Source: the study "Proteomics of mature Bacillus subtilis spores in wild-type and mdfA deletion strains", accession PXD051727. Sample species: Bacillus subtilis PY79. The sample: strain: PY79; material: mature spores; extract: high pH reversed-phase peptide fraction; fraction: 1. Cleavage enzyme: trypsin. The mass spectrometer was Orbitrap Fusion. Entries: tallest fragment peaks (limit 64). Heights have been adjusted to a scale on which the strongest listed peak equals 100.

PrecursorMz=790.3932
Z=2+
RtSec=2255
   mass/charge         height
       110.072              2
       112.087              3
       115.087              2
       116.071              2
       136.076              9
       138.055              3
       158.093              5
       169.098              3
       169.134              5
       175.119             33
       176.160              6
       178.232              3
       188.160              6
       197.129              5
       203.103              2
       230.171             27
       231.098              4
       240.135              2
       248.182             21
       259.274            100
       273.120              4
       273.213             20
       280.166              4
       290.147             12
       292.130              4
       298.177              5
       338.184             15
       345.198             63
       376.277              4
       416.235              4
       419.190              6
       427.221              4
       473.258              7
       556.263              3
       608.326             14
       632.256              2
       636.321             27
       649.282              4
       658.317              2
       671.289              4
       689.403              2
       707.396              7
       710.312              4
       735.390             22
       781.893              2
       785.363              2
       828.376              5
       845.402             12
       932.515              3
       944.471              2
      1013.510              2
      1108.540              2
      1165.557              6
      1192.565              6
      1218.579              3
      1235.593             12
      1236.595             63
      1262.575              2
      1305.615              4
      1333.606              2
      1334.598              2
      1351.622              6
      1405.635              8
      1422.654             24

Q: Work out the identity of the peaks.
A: {"175.119": "y1 +R", "290.147": "y2 +D", "419.190": "y3 +E", "649.282": "y5 +TE", "845.402": "y7 +PV", "944.471": "y8 +V", "1235.593": "y11 +AGY", "345.198": "b1 +[TMT6plex]-N[Deamidated]", "416.235": "b2 +A", "473.258": "b3 +G", "636.321": "b4 +Y", "735.390": "b5 +V", "158.093": "y1-17", "273.120": "y2-17", "632.256": "y5-17", "828.376": "y7-17", "608.326": "a4", "707.396": "a5", "280.166": "int. PVT-18", "292.130": "int. AGY", "298.177": "int. PVT", "427.221": "int. PVTE", "556.263": "int. PVTEE", "671.289": "int. PVTEED", "112.087": "imm. R-17", "136.076": "imm. Y", "230.171": "intact tag"}

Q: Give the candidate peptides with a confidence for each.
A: [TMT6plex]-N[Deamidated]AGYVPVTEEDR - very high, 99%

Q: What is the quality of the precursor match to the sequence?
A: The deviation from the calculated m/z of 790.3937 is -0.6 ppm.

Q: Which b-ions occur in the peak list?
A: b1, b2, b3, b4 and b5.

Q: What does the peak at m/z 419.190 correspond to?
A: m/z 419.190: y3, the last 3 residues (EDR), charge 1+.